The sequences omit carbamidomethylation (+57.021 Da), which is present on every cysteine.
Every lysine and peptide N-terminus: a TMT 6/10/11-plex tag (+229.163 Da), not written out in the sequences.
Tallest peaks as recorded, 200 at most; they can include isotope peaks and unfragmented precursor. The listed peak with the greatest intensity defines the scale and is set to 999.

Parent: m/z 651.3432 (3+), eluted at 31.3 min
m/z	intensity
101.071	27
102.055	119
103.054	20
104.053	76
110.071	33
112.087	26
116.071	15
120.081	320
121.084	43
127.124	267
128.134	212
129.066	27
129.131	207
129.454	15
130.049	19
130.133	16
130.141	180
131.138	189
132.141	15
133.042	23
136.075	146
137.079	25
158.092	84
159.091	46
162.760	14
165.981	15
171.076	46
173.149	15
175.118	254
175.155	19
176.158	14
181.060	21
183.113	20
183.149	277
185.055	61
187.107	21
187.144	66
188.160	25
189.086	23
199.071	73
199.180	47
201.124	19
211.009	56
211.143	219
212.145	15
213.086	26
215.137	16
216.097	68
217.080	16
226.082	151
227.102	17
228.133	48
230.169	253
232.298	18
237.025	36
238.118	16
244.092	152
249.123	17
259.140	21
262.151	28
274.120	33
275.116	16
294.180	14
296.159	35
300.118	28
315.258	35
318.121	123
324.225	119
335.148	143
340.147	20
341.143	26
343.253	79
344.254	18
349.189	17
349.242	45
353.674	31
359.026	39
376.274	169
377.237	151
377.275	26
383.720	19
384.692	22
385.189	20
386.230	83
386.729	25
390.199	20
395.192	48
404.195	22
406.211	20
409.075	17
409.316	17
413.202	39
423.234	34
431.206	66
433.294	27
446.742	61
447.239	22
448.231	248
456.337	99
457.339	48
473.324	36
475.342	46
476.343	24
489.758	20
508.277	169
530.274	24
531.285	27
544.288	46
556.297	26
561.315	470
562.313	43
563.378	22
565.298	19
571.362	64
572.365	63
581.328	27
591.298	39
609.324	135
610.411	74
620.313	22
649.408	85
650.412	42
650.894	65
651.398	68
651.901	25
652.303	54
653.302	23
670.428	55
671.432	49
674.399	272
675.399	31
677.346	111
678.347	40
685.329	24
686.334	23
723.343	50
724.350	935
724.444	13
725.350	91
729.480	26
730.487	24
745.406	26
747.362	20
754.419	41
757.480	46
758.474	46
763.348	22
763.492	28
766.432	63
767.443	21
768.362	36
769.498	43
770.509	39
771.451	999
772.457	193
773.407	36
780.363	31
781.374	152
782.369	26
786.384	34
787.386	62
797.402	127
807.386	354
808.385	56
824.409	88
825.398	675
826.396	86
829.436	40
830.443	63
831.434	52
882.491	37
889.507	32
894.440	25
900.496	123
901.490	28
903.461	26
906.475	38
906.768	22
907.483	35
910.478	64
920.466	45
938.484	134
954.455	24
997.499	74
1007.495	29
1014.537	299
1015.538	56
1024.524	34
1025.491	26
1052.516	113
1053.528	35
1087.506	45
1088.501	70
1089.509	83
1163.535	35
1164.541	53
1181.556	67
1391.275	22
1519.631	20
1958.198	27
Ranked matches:
* FMTDTINEPILLCR (99%)
Modifications: only the fixed ones; Chemical formula: C83[13C]4H143N20[15N]O25S2; Calculated monoisotopic mass: 1951.0110 Da; Error: -1.7 ppm; Intensity explained: 67%; Bonds covered: 13 of 13
Peak assignments: 175.118 y1 | 335.148 y2 | 448.231 y3 | 561.315 y4 | 674.399 y5 | 771.451 y6 | 386.230 y6++ | 900.496 y7 | 1014.537 y8 | 377.237 b1 | 508.277 b2 | 609.324 b3 | 724.350 b4 | 825.398 b5 | 938.484 b6 | 1052.516 b7 | 1181.556 b8 | 158.092 y1-NH3 | 318.121 y2-NH3 | 431.206 y3-NH3 | 544.288 y4-NH3 | 754.419 y6-NH3 | 882.491 y7-H2O | 807.386 b5-H2O | 920.466 b6-H2O | 1164.541 b8-NH3 | 349.242 a1 | 581.328 a3 | 797.402 a5 | 1024.524 a7 | 183.149 internal PI-CO | 187.144 internal TI-CO | 189.086 internal TD-CO | 199.071 internal TD-H2O | 211.143 internal PI | 215.137 internal TI | 216.097 internal NE-CO | 217.080 internal TD | 226.082 internal NE-H2O | 227.102 internal EP | 228.133 internal IN | 244.092 internal NE | 274.120 internal LC | 324.225 internal PIL | 341.143 internal NEP | 102.055 immonium E | 104.053 immonium M | 112.087 immonium R-NH3 | 120.081 immonium F | 133.042 immonium C(cam) | 230.169 intact tag | 127.124 tag reporter | 128.134 tag reporter | 129.131 tag reporter | 130.133 tag reporter | 130.141 tag reporter | 131.138 tag reporter | 121.084 immonium F M+1 | 132.141 tag reporter M+1 | 212.145 internal PI M+1 | 386.729 y6++ M+1 | 562.313 y4 M+1 | 675.399 y5 M+1 | 725.350 b4 M+1 | 772.457 y6 M+1 | 808.385 b5-H2O M+1 | 826.396 b5 M+1 | 1015.538 y8 M+1 | 1053.528 b7 M+1

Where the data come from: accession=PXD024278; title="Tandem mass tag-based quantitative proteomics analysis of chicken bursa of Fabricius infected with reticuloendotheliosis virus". The sample under study is from Gallus gallus. Bursa ground in liquid nitrogen, TCA/acetone precipitation, SDS lysis, trypsin digestion, TMT labelling and pooling, high-pH reversed-phase fractionation into 6 fractions; nanoLC (EASY-nLC 1000) Q Exactive Plus DDA. Sample conditions: strain: specific-pathogen-free chicken; material: bursa of Fabricius; fraction: 5. Proteins were cut into peptides with trypsin. Mass spectrometer: Q Exactive Plus. Fragmentation method: HCD.